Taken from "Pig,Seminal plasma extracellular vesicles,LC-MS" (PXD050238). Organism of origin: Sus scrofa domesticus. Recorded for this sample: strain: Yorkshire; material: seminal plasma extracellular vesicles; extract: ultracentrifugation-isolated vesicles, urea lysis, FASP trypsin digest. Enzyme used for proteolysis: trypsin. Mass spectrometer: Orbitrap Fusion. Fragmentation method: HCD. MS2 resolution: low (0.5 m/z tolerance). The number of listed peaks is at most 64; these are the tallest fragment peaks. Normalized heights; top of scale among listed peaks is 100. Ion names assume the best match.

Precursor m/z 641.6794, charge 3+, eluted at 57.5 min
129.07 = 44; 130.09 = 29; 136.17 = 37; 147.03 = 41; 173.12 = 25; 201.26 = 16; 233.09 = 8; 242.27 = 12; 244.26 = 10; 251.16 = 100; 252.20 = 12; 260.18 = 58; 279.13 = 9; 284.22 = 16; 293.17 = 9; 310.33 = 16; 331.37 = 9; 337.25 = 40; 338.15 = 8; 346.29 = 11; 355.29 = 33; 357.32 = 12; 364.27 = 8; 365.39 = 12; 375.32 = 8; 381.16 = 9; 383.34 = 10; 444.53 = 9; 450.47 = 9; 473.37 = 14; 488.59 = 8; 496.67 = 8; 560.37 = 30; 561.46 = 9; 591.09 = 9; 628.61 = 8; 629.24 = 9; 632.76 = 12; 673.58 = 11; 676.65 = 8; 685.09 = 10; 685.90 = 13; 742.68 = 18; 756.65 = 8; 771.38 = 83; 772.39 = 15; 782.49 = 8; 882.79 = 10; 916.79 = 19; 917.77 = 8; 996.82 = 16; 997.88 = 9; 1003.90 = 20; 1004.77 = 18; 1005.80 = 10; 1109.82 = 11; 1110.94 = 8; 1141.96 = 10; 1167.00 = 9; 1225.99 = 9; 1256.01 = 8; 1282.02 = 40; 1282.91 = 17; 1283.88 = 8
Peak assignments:
ion	m/z
y1	147.03
y2	260.18
y3	375.32
y11^2	628.61
y12^2	685.09
y13^2	742.68
y14^2	771.38
b3	284.22
b4	383.34
b8	782.49
y1-18	129.07
Putative IDs: {"[Gln->pyro-Glu]-QATVGDINTERPGILDLK": 0.99}
PTMs: cyclisation to pyroglutamate on the N-terminus
Mass error: +2.8 ppm
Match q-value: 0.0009
Protein's organism: Sus scrofa